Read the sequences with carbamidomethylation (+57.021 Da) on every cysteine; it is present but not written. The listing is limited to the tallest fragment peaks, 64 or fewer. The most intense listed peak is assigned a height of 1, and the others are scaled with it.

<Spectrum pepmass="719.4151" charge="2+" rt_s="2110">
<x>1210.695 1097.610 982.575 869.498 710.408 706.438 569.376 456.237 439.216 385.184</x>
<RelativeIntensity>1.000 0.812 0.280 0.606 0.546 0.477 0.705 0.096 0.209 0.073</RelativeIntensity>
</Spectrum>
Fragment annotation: y10 = 1210.695, y9 = 1097.610, y5 = 569.376, y7 = 869.498, p-H2O^2 = 710.408, y6 = 706.438, y8 = 982.575, b4-NH3 = 439.216, b4 = 456.237
Putative peptide: QVIDLYHPLALR (very high)
PTMs: none | Chemical formula: C67H108N18O17 | Calculated mass: 1436.8140 Da | Error: +1.2 ppm | Intensity explained: 98% | Bonds covered: 6 of 11 | Measured neutral mass: 1436.816 Da

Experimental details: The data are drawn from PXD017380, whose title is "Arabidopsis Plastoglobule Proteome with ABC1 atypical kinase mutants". The origin of the sample is Arabidopsis thaliana. Conditions of this sample: strain: Col-0; time: 2.5 weeks growth; medium: soil, 16 hour photoperiod. Proteolytic enzyme: trypsin. Acquired on Q Exactive.